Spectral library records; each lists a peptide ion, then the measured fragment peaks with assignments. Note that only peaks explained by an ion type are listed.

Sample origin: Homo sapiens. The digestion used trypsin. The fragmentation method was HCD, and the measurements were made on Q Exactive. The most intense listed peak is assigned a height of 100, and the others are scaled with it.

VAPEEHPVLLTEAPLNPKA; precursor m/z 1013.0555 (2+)
325.186 = 46 PLN internal
356.144 = 54 PEE internal
396.221 = 33 APLN internal
429.242 = 15 y4
493.202 = 57 PEEH internal
526.249 = 16 b5
635.312 = 62 a6
639.381 = 55 y6
663.308 = 100 b6
710.420 = 13 y7
760.369 = 12 b7
859.431 = 22 b8
928.004 = 44 y17^2
940.503 = 19 y9
972.513 = 38 b9
1053.582 = 14 y10
1085.587 = 23 b10
1186.636 = 13 b11
1297.671 = 13 b12-H2O
1315.708 = 36 b12
1362.800 = 70 y13
1386.726 = 98 b13
1596.878 = 19 b15
1682.909 = 12 a16
1710.908 = 44 b16
ID confidence: 99%